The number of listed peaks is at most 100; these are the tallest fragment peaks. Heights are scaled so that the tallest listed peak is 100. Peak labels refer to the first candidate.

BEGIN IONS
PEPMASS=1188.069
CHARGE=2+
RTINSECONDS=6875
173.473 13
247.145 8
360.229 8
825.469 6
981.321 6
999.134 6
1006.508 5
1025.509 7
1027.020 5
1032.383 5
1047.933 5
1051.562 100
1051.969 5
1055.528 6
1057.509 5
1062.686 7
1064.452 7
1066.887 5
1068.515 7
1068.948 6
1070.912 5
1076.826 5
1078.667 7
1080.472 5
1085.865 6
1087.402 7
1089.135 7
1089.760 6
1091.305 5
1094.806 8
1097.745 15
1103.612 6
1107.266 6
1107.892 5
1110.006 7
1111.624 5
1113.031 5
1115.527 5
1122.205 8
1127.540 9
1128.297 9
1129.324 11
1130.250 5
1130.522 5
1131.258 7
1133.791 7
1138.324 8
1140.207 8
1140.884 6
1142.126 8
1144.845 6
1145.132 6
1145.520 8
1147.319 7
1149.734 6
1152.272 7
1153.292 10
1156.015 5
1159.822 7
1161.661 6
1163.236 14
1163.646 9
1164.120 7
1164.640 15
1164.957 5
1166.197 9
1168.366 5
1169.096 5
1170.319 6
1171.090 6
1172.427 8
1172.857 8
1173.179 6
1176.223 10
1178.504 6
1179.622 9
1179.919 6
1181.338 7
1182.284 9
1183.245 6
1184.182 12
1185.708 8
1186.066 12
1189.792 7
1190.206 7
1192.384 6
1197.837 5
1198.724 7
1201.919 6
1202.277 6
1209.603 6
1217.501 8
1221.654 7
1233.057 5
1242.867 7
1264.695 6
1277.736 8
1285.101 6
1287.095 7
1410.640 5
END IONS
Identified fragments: b2 247.145; b3 360.229; y6 825.469; y8 1051.562; y9 1164.640; y10 1277.736
Match: VFIMDSC[Carboxymethyl]DELIPEYLNFIR
How sure: probable, 90%
Alternative assignments: nothing close
Molecular formula: C108H163N23O33S2; Calculated monoisotopic mass: 2374.1225 Da; Cleavages seen: 6 of 18; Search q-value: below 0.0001; Protein's organism: Mus musculus; Measured neutral mass: 2374.123 Da

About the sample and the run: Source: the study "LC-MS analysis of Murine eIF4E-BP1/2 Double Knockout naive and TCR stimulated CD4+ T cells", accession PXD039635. Organism: Mus musculus. Experimental condition: material: CD4+ T cells. The proteins were cleaved with trypsin. What were the spectra measured on? Orbitrap Fusion.